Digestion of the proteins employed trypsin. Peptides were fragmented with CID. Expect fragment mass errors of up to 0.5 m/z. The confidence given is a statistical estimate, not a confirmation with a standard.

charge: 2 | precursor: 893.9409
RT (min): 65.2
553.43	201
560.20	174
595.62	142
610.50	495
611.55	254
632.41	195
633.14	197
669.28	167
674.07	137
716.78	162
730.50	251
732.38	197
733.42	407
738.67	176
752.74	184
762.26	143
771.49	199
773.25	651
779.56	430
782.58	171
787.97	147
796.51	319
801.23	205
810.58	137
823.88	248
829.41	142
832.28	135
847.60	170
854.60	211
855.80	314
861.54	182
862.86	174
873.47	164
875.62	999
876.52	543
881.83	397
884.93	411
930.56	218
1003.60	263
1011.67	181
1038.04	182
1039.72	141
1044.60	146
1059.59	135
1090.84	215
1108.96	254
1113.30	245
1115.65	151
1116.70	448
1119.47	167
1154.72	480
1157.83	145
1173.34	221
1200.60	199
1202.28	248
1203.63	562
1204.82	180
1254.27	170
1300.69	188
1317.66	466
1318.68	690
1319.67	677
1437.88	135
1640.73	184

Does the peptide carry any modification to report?
No, nothing to report.

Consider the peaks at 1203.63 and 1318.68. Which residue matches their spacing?
A gap of 115.05 fits aspartate (D), residue mass 115.03.

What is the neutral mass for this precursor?
The calculation (m/z − 1.00728) × 2 returns 1785.867 Da.

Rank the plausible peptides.
ELLIDSGYYTEDQLK - very high

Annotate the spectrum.
y5 632.41
y6 733.42
y13 2+ 773.25
y14 2+ 829.41
b8-H2O 873.47
precursor-H2O 2+ 884.93
y8 1059.59
y9 1116.70
y10 1203.63
y10 M+1 1204.82
y11-H2O 1300.69
y11 1318.68
y11 M+1 1319.67
b14 1640.73

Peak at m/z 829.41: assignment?
The peak at m/z 829.41 belongs to y14 2+, i.e. the last 14 residues (LLIDSGYYTEDQLK), charge 2+.

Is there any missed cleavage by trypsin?
Missed sites: 0.

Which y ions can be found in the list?
y5, y6, y8, y9, y10, y11, y13 and y14.